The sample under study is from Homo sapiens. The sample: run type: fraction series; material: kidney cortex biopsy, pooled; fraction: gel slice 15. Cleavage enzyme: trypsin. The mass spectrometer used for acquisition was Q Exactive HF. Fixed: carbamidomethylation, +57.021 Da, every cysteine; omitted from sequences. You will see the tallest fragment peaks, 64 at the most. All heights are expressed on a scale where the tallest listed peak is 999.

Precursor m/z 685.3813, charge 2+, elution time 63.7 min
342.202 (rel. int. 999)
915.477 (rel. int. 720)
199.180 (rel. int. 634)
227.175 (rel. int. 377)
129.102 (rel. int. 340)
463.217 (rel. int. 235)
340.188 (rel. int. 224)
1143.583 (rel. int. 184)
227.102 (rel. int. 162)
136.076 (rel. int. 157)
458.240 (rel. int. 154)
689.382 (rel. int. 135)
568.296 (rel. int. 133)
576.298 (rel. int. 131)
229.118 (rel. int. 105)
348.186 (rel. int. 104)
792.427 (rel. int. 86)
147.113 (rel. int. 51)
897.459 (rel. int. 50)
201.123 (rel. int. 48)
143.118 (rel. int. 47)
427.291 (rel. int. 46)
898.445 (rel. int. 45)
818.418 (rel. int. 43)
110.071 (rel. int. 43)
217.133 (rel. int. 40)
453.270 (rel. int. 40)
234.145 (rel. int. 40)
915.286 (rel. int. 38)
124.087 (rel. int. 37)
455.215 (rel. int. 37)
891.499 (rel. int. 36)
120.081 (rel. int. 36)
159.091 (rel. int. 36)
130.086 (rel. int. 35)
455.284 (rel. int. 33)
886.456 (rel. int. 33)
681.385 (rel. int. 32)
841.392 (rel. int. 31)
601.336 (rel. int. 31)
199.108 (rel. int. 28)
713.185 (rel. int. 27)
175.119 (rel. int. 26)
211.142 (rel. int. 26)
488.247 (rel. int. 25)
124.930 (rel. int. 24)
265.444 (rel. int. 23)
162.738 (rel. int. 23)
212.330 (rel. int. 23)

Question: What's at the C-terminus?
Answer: Lysine, K.

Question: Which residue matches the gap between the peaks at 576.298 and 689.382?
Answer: Observed difference: 113.084. Matching residue: leucine or isoleucine (L/I). Residue mass: 113.084.

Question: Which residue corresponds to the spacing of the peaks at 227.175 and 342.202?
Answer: gap=115.027; residue=aspartate (D); residue mass=115.027

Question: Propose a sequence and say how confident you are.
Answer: ILDLPELIDNSK [0.99]

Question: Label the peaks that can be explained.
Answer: 129.102: y1-18 | 130.086: y1-17 | 147.113: y1 | 199.108: int PE-28 | 199.180: a2 | 201.123: int LD-28 | 211.142: int LP | 227.102: int PE | 227.175: b2 | 229.118: int LD | 234.145: y2 | 340.188: int LPE | 342.202: b3 | 348.186: y3 | 427.291: a4 | 453.270: int LPEL | 455.215: int DLPE | 455.284: b4 | 458.240: y8(2+) | 463.217: y4 | 568.296: int PELID | 576.298: y5 | 681.385: b6 | 689.382: y6 | 818.418: y7 | 897.459: y8-18 | 898.445: y8-17 | 915.477: y8 | 1143.583: y10

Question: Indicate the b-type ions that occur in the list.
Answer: b2, b3, b4 and b6.

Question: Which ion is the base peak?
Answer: For m/z 342.202, the assignment is b3: the first 3 residues (ILD), charge 1+.

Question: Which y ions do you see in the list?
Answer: y1, y2, y3, y4, y5, y6, y7, y8 and y10.

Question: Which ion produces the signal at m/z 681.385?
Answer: For m/z 681.385, the assignment is b6: the first 6 residues (ILDLPE), charge 1+.